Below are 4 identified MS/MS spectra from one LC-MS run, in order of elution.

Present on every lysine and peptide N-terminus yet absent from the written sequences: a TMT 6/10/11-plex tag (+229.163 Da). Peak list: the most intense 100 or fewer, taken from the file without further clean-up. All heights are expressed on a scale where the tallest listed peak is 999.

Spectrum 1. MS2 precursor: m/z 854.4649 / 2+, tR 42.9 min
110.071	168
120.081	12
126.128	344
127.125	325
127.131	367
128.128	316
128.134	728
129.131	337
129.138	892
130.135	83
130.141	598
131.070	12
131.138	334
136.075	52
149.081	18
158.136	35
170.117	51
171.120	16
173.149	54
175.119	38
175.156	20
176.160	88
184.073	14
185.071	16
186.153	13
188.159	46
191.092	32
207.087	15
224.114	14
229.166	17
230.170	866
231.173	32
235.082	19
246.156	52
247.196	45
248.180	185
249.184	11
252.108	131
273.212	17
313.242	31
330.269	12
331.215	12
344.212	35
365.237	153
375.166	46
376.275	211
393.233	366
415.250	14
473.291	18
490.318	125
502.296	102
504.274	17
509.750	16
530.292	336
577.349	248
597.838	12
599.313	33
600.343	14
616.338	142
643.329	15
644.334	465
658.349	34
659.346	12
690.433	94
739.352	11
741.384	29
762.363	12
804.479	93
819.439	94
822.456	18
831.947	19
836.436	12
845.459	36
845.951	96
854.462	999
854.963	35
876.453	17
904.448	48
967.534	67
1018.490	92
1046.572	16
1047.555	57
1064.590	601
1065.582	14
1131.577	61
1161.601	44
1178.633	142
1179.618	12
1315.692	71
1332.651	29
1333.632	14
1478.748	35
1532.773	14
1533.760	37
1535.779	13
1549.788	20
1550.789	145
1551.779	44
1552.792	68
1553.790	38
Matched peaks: 376.28 y1 +K; 490.32 y2 +N; 577.35 y3 +S; 690.43 y4 +I; 804.48 y5 +N; 967.53 y6 +Y; 1064.59 y7 +P; 1178.63 y8 +N; 1315.69 y9 +H; 658.35 y9++; 393.23 b1 +Y; 530.29 b2 +H; 644.33 b3 +N; 741.38 b4 +P; 904.45 b5 +Y; 1018.49 b6 +N; 509.75 b6++; 1131.58 b7 +I; 1332.65 b9 +SN; 473.29 y2-NH3; 1046.57 y7-H2O; 1047.56 y7-NH3; 1161.60 y8-NH3; 365.24 a1; 502.30 a2; 616.34 a3; 876.45 a5; 845.46 p-H2O++; 845.95 p-NH3++; 854.46 p++; 224.11 int HN-CO; 252.11 int HN; 375.17 int NPY; 110.07 imm(H); 136.08 imm(Y); 230.17 tag ion; 126.13 reporter; 127.13 reporter; 127.13 reporter; 128.13 reporter; 128.13 reporter; 129.13 reporter; 129.14 reporter; 130.14 reporter; 130.14 reporter; 131.14 reporter; 231.17 tag ion isotope; 854.96 p++ isotope
Best hit: YHNPYNISNK
Reliability: 0.99
Competing matches: none in contention
Theoretical neutral mass: 1706.9146 Da | Intensity explained: 86% | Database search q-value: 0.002 | Residues whose order the peaks leave open: none

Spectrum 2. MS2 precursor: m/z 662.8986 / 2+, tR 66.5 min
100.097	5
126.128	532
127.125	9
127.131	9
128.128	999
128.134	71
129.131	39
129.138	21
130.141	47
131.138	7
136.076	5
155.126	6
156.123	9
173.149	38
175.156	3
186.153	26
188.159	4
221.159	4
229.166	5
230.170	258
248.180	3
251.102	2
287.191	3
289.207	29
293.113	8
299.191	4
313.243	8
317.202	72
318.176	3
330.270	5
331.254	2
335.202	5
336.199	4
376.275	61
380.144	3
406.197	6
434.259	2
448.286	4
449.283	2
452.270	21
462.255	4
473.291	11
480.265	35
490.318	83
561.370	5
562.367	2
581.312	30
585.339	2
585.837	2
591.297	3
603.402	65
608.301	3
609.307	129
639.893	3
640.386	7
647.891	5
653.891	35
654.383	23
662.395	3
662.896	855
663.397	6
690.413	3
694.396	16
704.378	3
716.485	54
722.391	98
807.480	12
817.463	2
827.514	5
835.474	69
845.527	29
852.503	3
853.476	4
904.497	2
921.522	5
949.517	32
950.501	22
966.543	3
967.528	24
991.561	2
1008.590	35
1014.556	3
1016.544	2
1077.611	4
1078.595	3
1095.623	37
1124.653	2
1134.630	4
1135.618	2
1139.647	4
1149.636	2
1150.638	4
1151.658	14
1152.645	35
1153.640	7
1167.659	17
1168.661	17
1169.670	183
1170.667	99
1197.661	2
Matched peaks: 376.28 y1 +K; 490.32 y2 +N; 603.40 y3 +L; 716.49 y4 +L; 845.53 y5 +E; 1008.59 y6 +Y; 317.20 b1 +S; 480.27 b2 +Y; 609.31 b3 +E; 722.39 b4 +L; 835.47 b5 +L; 949.52 b6 +N; 473.29 y2-NH3; 827.51 y5-H2O; 991.56 y6-NH3; 462.26 b2-H2O; 591.30 b3-H2O; 704.38 b4-H2O; 817.46 b5-H2O; 289.21 a1; 452.27 a2; 581.31 a3; 694.40 a4; 807.48 a5; 921.52 a6; 653.89 p-H2O++; 654.38 p-NH3++; 662.90 p++; 293.11 int YE; 406.20 int YEL; 136.08 imm(Y); 230.17 tag ion; 126.13 reporter; 127.13 reporter; 127.13 reporter; 128.13 reporter; 128.13 reporter; 129.13 reporter; 129.14 reporter; 130.14 reporter; 131.14 reporter; 663.40 p++ isotope
Best hit: SYELLNK
Reliability: 0.99
Competing matches: none in contention
Theoretical neutral mass: 1323.7804 Da | Intensity explained: 85% | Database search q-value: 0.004 | Residues whose order the peaks leave open: none

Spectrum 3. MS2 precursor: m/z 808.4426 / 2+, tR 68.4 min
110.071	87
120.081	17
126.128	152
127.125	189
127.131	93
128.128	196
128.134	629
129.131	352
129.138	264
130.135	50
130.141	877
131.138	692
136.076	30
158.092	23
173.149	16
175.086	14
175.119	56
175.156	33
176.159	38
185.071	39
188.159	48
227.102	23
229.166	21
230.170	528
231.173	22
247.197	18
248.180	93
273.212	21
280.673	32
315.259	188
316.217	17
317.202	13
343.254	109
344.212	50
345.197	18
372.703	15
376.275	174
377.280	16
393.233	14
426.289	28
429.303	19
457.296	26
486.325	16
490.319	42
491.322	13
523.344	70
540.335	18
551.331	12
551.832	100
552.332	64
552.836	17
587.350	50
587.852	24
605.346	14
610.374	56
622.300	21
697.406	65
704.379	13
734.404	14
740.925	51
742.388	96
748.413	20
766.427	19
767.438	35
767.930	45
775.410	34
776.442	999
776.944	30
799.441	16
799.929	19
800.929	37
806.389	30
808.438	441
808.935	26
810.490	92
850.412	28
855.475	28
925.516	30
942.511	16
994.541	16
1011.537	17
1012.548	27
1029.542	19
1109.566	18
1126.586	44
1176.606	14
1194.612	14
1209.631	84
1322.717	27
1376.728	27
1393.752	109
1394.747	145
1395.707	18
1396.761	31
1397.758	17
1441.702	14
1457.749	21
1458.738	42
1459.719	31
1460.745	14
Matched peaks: 376.28 y1 +K; 523.34 y2 +F; 610.37 y3 +S; 697.41 y4 +S; 810.49 y5 +I; 925.52 y6 +D; 1012.55 y7 +S; 1126.59 y8 +N; 343.25 b1 +I; 806.39 b5; 994.54 y7-H2O; 1109.57 y8-NH3; 1209.63 y9-CH4SO; 426.29 b2-CH4SO; 540.34 b3-CH4SO; 742.39 b5-CH4SO; 855.48 b6-CH4SO; 942.51 b7-CH4SO; 1029.54 b8-CH4SO; 1176.61 b9-CH4SO; 315.26 a1; 776.44 p-CH4SO++; 799.44 p-H2O++; 799.93 p-NH3++; 808.44 p++; 120.08 imm(F); 230.17 tag ion; 126.13 reporter; 127.13 reporter; 127.13 reporter; 128.13 reporter; 128.13 reporter; 129.13 reporter; 129.14 reporter; 130.14 reporter; 130.14 reporter; 131.14 reporter; 231.17 tag ion isotope; 377.28 y1 isotope; 776.94 p-CH4SO++ isotope; 808.94 p++ isotope
Best hit: IM(+15.99)NSDISSFK
Reliability: 0.99
Competing matches: none in contention
Theoretical neutral mass: 1614.8693 Da | Intensity explained: 78% | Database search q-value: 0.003 | Residues whose order the peaks leave open: none

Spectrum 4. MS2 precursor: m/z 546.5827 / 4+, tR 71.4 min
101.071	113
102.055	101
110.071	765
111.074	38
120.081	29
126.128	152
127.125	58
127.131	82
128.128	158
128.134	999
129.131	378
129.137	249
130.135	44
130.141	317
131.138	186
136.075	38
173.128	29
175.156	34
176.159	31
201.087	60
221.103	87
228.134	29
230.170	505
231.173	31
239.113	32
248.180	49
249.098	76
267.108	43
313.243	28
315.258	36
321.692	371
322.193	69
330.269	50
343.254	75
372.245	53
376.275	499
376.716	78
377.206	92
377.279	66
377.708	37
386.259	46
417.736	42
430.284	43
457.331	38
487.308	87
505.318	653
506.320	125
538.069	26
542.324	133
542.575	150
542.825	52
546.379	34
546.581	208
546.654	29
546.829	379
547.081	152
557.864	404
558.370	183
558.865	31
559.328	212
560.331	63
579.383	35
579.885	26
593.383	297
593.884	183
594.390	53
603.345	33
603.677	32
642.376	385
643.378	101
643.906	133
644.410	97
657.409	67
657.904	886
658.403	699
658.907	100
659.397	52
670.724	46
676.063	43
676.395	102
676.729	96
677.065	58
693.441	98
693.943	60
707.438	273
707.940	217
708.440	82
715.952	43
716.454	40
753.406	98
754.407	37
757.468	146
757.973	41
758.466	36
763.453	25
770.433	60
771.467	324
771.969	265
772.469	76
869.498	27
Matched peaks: 376.28 y1 +K; 505.32 y2 +E; 642.38 y3 +H; 321.69 y3++; 770.43 y4 +Q; 869.50 y5 +V; 763.45 y9++; 542.32 y10+++ +V; 343.25 b1 +L; 430.28 b2 +S; 559.33 b3 +E; 757.47 b5 +VV; 557.86 b6++ +K; 593.38 b7++ +A; 657.90 b8++ +E; 707.44 b9++ +V; 771.47 b10++ +Q; 603.35 b12+++ +HE; 487.31 y2-H2O; 753.41 y4-NH3; 376.72 y4-H2O++; 377.21 y4-NH3++; 315.26 a1; 546.58 p++++; 201.09 int AE; 228.13 int VQ; 239.11 int HE-CO; 249.10 int HE-H2O; 267.11 int HE; 457.33 int VK; 657.41 int VKAE; 101.07 imm(Q); 102.06 imm(E); 110.07 imm(H); 230.17 tag ion; 126.13 reporter; 127.13 reporter; 127.13 reporter; 128.13 reporter; 128.13 reporter; 129.13 reporter; 129.14 reporter; 130.14 reporter; 130.14 reporter; 131.14 reporter; 111.07 imm(H) isotope; 231.17 tag ion isotope; 322.19 y3++ isotope; 377.28 y1 isotope; 377.71 y4-NH3++ isotope; 506.32 y2 isotope; 546.83 p++++ isotope; 547.08 p++++ 2nd isotope; 558.37 b6++ isotope; 560.33 b3 isotope; 593.88 b7++ isotope; 594.39 b7++ 2nd isotope; 603.68 b12+++ isotope; 643.38 y3 isotope; 658.40 b8++ isotope; 658.91 b8++ 2nd isotope; 707.94 b9++ isotope; 708.44 b9++ 2nd isotope; 754.41 y4-NH3 isotope; 758.47 b5 isotope; 771.97 b10++ isotope; 772.47 b10++ 2nd isotope
Best hit: LSEVVKAEVQHEK
Reliability: 0.99
Competing matches: none in contention
Theoretical neutral mass: 2182.2930 Da | Intensity explained: 88% | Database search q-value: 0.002 | Residues whose order the peaks leave open: none

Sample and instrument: Organism(s): Plasmodium falciparum. The study characterises the rhoptry protein ARO and its interacting protein AIP in Plasmodium falciparum and their role in red blood cell invasion. Proximity biotinylation (DiQ-BioID) was used: parasites expressing PfAIP-2xFKBP-GFP and a mCherry-FRB-BirA* ligase were split into rapalog-treated and untreated cultures, biotinylated proteins were enriched and compared by TMT labelling. Conditions of this sample: material: schizont-infected erythrocytes; genotype: PfAIP-2xFKBP-GFP with mCherry-FRB-BirA* ligase; extract: streptavidin enrichment of biotinylated proteins; method: TMT labelling, nanoLC-MS/MS Q Exactive Plus, positive DDA; mixed samples: rapalog-treated and untreated. The digesting enzyme was trypsin.